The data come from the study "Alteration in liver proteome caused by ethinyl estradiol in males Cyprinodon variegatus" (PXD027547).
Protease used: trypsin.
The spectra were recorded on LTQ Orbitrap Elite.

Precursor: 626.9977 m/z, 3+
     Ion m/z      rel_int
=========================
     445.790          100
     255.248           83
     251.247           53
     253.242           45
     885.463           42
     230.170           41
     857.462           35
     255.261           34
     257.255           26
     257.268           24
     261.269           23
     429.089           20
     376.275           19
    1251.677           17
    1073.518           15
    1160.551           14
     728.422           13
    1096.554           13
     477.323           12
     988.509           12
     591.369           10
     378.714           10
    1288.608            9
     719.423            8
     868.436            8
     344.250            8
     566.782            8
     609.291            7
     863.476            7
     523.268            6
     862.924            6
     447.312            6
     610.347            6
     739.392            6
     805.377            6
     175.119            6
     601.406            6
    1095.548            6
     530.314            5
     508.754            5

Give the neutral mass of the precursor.
In daltons, 1877.971, from (m/z − 1.00728) × 3.

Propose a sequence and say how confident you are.
(+229.16)-RPSGEEMGSGANTK(+229.16) (0.99)

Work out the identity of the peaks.
376.28,y1+
477.32,y2+
591.37,y3+
719.42,y5+
863.48,y7+
378.71,b5++
885.46,b6+
508.75,b7++
1073.52,b8+
1160.55,b9+
609.29,b10++
1288.61,b11+
610.35,b4-NH3+
739.39,b5-NH3+
868.44,b6-NH3+
857.46,a6+
230.17,tag ion

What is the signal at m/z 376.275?
For m/z 376.275, the assignment is y1+: the last residue (K), charge 1+.

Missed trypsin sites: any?
None were missed.

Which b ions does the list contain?
b5, b6, b7, b8, b9, b10 and b11.